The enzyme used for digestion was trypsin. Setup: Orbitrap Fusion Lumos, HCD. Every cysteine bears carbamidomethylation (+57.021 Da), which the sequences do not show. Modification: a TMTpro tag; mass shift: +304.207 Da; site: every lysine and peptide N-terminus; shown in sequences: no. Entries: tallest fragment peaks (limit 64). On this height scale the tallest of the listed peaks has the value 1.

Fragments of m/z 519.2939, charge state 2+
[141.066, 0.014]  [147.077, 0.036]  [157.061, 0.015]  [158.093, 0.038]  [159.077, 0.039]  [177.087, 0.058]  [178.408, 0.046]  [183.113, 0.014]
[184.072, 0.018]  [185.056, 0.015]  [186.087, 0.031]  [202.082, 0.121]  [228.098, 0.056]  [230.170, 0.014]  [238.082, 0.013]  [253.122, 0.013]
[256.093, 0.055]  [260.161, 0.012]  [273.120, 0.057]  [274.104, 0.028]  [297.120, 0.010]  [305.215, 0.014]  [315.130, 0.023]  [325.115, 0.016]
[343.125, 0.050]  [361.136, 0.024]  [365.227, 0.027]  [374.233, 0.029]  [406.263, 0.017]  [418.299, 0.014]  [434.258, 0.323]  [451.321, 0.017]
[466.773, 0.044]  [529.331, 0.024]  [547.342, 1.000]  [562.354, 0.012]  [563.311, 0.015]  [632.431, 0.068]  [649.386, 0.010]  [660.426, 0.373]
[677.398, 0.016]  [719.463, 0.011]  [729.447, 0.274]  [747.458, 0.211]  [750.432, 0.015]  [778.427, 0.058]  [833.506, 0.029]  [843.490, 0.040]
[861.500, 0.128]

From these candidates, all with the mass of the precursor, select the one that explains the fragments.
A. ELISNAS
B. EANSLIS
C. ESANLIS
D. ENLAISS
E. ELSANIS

The peptide is ELISNAS (A).

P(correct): 95%
Explained peaks: 177.09 y(2) | 434.26 b(1) | 547.34 b(2) | 660.43 b(3) | 747.46 b(4) | 861.50 b(5) | 159.08 y(2)-H2O | 273.12 y(3)-H2O | 274.10 y(3)-NH3 | 361.14 y(4)-NH3 | 529.33 b(2)-H2O | 729.45 b(4)-H2O | 843.49 b(5)-H2O | 406.26 a(1) | 632.43 a(3) | 719.46 a(4) | 833.51 a(5) | 158.09 int NA-CO | 184.07 int SN-H2O | 186.09 int NA | 202.08 int SN | 305.22 intact tag